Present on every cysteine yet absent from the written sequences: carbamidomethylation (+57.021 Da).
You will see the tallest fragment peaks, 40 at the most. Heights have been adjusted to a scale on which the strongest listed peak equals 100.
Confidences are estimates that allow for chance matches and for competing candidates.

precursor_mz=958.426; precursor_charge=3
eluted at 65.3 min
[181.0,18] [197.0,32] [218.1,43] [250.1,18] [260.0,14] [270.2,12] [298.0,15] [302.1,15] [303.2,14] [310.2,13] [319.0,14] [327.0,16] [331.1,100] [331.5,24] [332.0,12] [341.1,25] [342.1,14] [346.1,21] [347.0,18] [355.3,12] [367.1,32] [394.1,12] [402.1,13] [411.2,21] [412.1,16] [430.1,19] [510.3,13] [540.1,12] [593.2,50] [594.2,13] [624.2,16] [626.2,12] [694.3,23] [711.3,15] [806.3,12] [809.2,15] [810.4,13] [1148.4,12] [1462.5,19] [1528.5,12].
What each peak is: 367.1 = y(3), 593.2 = y(5), 694.3 = y(6), 809.2 = y(7), 1528.5 = y(14), 218.1 = b(2), 331.1 = b(3), 430.1 = b(4), 626.2 = b(6), 711.3 = a(7), 594.2 = y(5) 13C
Rank 1: CGLVPVLAENYENEGTGCTDTPEKGY
ID confidence: highly likely
Calculated monoisotopic mass: 2872.2531 Da | Intensity explained: 42% | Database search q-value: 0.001 | Precursor neutral mass: 2872.256 Da | Peptide ends: one end was not made by the enzyme

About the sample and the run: Digested with trypsin. Frag. method: HCD. Fragment tolerance: 0.5 m/z.